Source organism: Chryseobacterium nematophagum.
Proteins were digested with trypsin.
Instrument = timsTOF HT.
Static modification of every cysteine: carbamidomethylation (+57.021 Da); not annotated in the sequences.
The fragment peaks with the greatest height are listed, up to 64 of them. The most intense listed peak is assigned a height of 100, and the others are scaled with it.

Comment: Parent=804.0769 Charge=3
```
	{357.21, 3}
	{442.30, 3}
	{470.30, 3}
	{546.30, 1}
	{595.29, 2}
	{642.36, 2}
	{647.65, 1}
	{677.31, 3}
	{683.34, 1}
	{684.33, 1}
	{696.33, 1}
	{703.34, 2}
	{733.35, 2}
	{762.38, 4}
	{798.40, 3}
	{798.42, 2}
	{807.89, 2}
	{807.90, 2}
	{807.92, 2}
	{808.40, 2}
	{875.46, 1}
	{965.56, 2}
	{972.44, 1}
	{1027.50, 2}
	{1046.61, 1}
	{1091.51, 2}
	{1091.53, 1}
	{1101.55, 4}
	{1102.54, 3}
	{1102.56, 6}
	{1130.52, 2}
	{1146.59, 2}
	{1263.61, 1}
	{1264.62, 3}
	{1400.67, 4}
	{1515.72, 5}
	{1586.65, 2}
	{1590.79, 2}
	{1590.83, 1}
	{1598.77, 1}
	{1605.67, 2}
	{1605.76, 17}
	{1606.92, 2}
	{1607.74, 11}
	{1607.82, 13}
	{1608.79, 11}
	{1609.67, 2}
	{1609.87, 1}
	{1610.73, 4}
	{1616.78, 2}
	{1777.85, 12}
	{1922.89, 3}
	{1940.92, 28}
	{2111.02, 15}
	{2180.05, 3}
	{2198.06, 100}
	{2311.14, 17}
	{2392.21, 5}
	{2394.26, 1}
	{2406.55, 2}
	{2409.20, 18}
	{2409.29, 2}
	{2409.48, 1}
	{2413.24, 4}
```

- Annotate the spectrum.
  357.21 -> b4 | 442.30 -> a5 | 470.30 -> b5 | 546.30 -> y4 | 762.38 -> y6 | 798.40 -> precursor-NH3 3+ | 807.90 -> y13 2+ | 808.40 -> y13 2+ 13C | 875.46 -> y7 | 1027.50 -> y16 2+ | 1101.55 -> y9 | 1102.56 -> y9 13C | 1146.59 -> b10 | 1264.62 -> y10 | 1515.72 -> y12 | 1777.85 -> y14 | 1922.89 -> y15-H2O | 1940.92 -> y15 | 2111.02 -> y17 | 2180.05 -> y18-H2O | 2198.06 -> y18 | 2311.14 -> y19

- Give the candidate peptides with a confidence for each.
  * VLSGIYYVNHYPELSENEKR | confident, 99%

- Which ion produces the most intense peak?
  The peak at m/z 2198.06 belongs to y18, i.e. the last 18 residues (SGIYYVNHYPELSENEKR), charge 1+.